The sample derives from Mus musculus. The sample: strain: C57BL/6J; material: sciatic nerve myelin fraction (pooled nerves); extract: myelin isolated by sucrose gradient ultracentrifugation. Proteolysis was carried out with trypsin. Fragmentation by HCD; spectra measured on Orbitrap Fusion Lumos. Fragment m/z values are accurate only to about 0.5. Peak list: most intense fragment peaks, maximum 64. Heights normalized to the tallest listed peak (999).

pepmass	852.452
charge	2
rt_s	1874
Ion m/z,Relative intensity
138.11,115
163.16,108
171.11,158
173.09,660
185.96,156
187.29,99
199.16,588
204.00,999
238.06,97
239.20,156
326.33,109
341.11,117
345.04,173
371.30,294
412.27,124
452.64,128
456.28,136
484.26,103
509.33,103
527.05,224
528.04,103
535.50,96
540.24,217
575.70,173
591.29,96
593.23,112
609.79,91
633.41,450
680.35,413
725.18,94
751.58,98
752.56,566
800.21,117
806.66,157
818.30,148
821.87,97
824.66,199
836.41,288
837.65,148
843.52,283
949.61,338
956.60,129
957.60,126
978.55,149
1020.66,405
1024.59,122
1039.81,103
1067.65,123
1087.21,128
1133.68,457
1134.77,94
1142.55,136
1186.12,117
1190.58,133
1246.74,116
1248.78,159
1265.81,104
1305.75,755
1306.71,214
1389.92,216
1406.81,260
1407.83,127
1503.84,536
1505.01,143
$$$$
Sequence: TVPTGDLALRPGTVSGY (prob. 99%)
Mods: none
Formula: C75H122N20O25
Matched intensity: 48%
Backbone bonds with an ion: 11 of 16
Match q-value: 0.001
From protein: Periaxin (Prx, O55103)
Position in protein: 99-115
Organism: Mus musculus
Neutral mass: 1702.889 Da
Residues the ladder does not order: T1-V2, P11-V14, G16-Y17
Marked peaks:
ion	m/z
a2	173.09
y2	239.20
y3	326.33
a4	371.30
b5	456.28
y5-NH3	509.33
y7	680.35
y15++	752.56
y8	836.41
p-H2O++	843.52
y9	949.61
y10	1020.66
b10	1024.59
y11	1133.68
y11 13C	1134.77
y12	1248.78
y13	1305.75
y13 13C	1306.71
y14	1406.81
y14 13C	1407.83
y15	1503.84
y15 13C	1505.01